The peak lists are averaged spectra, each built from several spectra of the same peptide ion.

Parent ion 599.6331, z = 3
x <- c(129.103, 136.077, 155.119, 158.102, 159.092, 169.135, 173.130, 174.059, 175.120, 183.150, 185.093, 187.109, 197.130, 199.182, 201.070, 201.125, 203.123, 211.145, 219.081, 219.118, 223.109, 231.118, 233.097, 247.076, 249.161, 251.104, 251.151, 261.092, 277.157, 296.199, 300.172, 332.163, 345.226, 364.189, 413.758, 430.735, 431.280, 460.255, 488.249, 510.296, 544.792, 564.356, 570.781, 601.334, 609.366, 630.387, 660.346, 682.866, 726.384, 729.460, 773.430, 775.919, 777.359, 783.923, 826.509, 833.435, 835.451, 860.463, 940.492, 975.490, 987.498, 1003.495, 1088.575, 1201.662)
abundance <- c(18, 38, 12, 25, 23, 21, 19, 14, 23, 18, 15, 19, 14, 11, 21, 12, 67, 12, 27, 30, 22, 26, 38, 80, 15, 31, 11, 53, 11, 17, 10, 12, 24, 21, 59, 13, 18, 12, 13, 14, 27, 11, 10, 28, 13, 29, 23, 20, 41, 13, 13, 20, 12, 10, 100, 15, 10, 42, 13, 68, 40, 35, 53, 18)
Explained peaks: 175.120 y1, 660.346 y5, 773.430 y6, 860.463 y7, 430.735 y7^2+, 975.490 y8, 488.249 y8^2+, 1088.575 y9, 544.792 y9^2+, 1201.662 y10, 601.334 y10^2+, 682.866 y11^2+, 726.384 y12^2+, 775.919 y13^2+, 833.435 y14^2+, 247.076 b2, 219.081 a2, 364.189 int SYL, 136.077 imm(Y)
Rank 1: MDVSYLLDSLNDKQR (99%)
Modified residues: none | Chemical formula: C76H125N21O27S | Calculated mass: 1795.8774 Da | Source protein: DNA helicase II (uvrD, P03018) | Position in protein: 1-15

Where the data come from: Taxonomy: Escherichia coli. Fragmentation used: HCD.